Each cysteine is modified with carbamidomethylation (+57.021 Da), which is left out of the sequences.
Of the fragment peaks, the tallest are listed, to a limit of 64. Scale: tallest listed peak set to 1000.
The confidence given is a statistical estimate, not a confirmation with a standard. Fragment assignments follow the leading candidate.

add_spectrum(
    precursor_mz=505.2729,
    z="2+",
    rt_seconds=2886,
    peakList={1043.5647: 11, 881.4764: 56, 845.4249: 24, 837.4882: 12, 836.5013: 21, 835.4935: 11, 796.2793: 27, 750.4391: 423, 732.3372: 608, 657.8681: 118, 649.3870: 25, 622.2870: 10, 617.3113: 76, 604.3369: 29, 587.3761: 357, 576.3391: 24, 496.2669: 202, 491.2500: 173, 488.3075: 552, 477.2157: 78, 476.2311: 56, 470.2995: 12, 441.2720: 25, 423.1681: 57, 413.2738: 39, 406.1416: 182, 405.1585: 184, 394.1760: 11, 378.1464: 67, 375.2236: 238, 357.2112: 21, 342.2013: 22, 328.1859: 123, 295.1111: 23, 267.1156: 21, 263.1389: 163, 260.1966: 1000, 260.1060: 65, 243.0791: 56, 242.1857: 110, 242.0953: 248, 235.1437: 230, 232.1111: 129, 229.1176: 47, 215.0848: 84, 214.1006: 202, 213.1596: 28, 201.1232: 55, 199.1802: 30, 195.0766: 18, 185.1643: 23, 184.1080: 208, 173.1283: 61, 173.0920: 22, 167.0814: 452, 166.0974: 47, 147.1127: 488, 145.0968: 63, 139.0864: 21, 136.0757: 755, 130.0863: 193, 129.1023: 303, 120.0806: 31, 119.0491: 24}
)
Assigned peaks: 129.10 (y1-H2O), 130.09 (y1-NH3), 136.08 (imm(Y)), 147.11 (y1), 185.16 (int(VL-CO)), 201.12 (int(LD-CO)), 213.16 (int(VL)), 229.12 (int(LD)), 232.11 (a2), 235.14 (int(YV-CO)), 242.10 (b2-H2O), 242.19 (y2-H2O), 243.08 (b2-NH3), 260.11 (b2), 260.20 (y2), 263.14 (int(YV)), 267.12 (int(MY-CO)), 295.11 (int(MY)), 328.19 (int(VLD)), 342.20 (int(LDI)), 357.21 (y3-H2O), 375.22 (y3), 394.18 (int(MYV)), 405.16 (b3-H2O), 406.14 (b3-NH3), 423.17 (b3), 441.27 (int(VLDI)), 470.30 (y4-H2O), 488.31 (y4), 491.25 (int(YVLD)), 496.27 (parent-H2O(2+)), 587.38 (y5), 617.31 (b5-H2O), 732.34 (b6-H2O), 750.44 (y6), 845.42 (b7-H2O), 881.48 (y7)
Putative IDs:
1. QMYVLDIK - 99%
Precursor error: -0.2 ppm
Protein match: F-box only protein 42 (FBXO42, Q6P3S6)
Location: 645-652
Organism: Homo sapiens
Neutral mass: 1008.531 Da
Stretches of unproven order: none

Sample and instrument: Sample from Homo sapiens. Method used for fragmentation: HCD.